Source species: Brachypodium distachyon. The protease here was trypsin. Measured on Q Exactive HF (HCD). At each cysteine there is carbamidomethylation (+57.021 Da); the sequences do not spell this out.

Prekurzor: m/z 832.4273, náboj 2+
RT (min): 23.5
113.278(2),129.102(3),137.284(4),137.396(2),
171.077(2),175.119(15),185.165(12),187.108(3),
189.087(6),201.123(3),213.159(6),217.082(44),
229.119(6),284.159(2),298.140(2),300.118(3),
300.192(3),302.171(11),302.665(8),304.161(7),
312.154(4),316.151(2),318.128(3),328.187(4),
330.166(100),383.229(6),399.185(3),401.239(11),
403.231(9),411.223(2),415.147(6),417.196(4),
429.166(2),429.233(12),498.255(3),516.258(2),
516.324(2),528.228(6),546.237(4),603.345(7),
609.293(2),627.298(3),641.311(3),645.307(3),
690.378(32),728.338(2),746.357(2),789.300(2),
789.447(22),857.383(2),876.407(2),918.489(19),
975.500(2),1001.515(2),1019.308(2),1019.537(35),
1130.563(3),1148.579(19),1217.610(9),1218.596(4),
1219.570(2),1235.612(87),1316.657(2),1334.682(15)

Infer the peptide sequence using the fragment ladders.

For the precursor at m/z 832.4273 in charge state 2+, the neutral mass is 1662.840 Da.

y ions, from the C-terminus, starting at water plus a proton (19.018):
y1 175.119: +156.101 = R
y2 304.161: +129.042 = E
y3 403.231: +99.070 = V
y5 603.345: +200.114 = possibly L/I + S, or T + V (order not shown)
y6 690.378: +87.033 = S
y7 789.447: +99.069 = V
y8 918.489: +129.042 = E
y9 1019.537: +101.048 = T
y10 1148.579: +129.042 = E
y11 1235.612: +87.033 = S
y12 1334.682: +99.070 = V
Difference between MH+ and the last y ion: 329.17 = a stretch of undetermined residues

The b series is read from the N-terminus and starts from a proton (1.007):
b2 217.082: +216.075 = possibly D + T, or E + S (order not shown)
b3 330.166: +113.084 = L/I
b4 429.233: +99.067 = V
b6 645.307: +216.074 = possibly D + T, or E + S (order not shown)
b7 746.357: +101.050 = T

So far the sequence reads [216.075]LVSETEVS[200.114]VER, with masses in place of the unread parts. Mass does not tell L from I, so L stands for either.

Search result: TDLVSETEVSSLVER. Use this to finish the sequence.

TD accounts for the 216.075 gap (calc. 216.075).
SL accounts for the 200.114 gap (calc. 200.116).
The peptide's calculated mass is 1662.831 Da.

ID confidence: very strong, 99%
Ions assigned: 175.119: y1, 304.161: y2, 403.231: y3, 603.345: y5, 690.378: y6, 789.447: y7, 918.489: y8, 1019.537: y9, 1148.579: y10, 1235.612: y11, 1334.682: y12, 217.082: b2, 330.166: b3, 429.233: b4, 645.307: b6, 746.357: b7, 1130.563: y10-H2O, 1217.610: y11-H2O, 1218.596: y11-NH3, 312.154: b3-H2O, 411.223: b4-H2O, 498.255: b5-H2O, 627.298: b6-H2O, 857.383: b8-H2O, 189.087: a2, 302.171: a3, 401.239: a4, 185.165: LV-CO internal, 187.108: VS internal, 201.123: SL internal, 213.159: LV internal, 229.119: DL internal, 298.140: VSE-H2O internal, 300.118: SET-H2O internal, 300.192: LVS internal, 316.151: VSE internal, 318.128: SET internal, 328.187: DLV internal, 417.196: VSET internal